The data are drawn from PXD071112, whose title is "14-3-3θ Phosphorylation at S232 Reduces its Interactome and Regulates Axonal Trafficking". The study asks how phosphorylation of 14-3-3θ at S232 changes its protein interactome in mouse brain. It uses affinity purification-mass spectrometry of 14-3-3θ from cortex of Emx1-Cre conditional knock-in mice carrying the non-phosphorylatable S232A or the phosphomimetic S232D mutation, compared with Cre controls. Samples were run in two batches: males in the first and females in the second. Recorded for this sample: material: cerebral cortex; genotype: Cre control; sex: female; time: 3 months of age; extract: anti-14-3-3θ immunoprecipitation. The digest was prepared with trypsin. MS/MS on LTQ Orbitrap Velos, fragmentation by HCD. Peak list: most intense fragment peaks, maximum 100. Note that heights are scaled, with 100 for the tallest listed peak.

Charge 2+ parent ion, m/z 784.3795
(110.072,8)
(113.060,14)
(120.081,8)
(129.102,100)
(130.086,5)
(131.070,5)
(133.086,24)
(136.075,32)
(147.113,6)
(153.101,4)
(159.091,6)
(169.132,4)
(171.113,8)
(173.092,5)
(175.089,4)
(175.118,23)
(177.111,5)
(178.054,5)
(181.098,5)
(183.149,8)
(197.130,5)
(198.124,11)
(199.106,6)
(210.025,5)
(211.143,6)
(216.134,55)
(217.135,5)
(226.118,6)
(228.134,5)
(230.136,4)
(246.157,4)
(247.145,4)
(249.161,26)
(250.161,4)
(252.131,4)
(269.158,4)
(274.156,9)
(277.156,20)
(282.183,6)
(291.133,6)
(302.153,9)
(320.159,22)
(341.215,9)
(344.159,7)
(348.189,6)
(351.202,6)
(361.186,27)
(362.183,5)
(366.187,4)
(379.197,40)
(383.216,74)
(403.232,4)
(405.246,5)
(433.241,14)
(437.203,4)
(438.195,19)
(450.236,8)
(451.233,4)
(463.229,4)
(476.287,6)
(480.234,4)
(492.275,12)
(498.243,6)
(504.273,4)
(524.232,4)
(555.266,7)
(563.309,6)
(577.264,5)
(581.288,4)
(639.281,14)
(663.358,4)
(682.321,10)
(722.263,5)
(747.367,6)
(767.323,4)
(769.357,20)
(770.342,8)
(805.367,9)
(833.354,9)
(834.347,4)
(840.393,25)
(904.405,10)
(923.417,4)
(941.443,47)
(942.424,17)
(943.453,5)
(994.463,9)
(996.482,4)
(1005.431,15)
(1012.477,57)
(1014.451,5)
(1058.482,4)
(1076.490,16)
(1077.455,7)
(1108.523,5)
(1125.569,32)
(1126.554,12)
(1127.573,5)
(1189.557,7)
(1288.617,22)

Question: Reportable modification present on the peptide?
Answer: Yes: oxidation on M10.

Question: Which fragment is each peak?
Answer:
175.12: y1 +R
246.16: y2 +A
383.22: y3 +H
498.24: y4 +D
833.35: y7 +STM[Oxidation]
904.41: y8 +A
1005.43: y9 +T
1076.49: y10 +A
1189.56: y11 +L
216.13: b2 +SK
379.20: b3 +Y
492.28: b4 +L
563.31: b5 +A
366.19: y3-NH3
480.23: y4-H2O
682.32: y6-CH4SO
769.36: y7-CH4SO
840.39: y8-CH4SO
941.44: y9-CH4SO
1012.48: y10-CH4SO
1058.48: y10-H2O
1125.57: y11-CH4SO
1288.62: y12-CH4SO
198.12: b2-H2O
199.11: b2-NH3
361.19: b3-H2O
351.20: a3
348.19: YLA internal
405.25: KYL internal
476.29: KYLA internal
110.07: imm(H)
136.08: imm(Y)
217.14: b2 isotope

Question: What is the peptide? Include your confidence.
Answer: SKYLATASTM[Oxidation]DHAR (confidence 99%)